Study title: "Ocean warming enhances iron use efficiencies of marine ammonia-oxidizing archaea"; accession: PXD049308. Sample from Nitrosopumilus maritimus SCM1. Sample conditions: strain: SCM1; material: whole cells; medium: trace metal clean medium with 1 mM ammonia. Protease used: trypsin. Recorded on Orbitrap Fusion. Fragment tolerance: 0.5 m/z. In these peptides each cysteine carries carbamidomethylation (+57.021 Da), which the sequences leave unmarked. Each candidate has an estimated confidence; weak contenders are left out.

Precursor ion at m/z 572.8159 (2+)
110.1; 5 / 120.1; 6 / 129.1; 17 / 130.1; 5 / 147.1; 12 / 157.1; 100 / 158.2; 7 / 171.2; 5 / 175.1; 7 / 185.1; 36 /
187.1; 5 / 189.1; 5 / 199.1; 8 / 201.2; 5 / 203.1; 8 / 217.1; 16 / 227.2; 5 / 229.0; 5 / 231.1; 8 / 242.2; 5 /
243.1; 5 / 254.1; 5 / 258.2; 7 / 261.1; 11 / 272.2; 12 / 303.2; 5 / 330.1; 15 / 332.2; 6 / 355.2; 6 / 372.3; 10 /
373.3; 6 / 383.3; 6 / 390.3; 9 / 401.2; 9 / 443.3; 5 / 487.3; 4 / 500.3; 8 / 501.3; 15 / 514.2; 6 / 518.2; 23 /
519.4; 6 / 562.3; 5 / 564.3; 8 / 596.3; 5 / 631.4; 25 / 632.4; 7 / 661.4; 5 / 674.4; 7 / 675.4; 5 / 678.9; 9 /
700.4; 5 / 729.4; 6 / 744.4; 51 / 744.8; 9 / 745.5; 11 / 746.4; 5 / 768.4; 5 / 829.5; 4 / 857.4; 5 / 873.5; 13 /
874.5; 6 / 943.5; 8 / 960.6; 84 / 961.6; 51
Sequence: AISELIQENK (prob. 0.99)
Elemental formula: C49H85N13O18; Precursor mass error: +3.2 ppm; Bond coverage: 8 of 9; Protein: Aldo/keto reductase (Nmar_0937, A9A2C2); Observed mass: 1143.617 Da; Residues whose order the peaks leave open: A1-I2
Peak identities:
157.1  a2
960.6  y8
744.4  y6
961.6  y8 M+1
185.1  b2
631.4  y5
518.2  y4
129.1  y1-H2O
501.3  y4-NH3
873.5  y7
147.1  y1
272.2  b3
261.1  y2
390.3  y3
401.2  b4
500.3  y4-H2O
943.5  y8-NH3
632.4  y5 M+1
383.3  b4-H2O
514.2  b5
874.5  y7 M+1
519.4  y4 M+1
254.1  b3-H2O
243.1  y2-H2O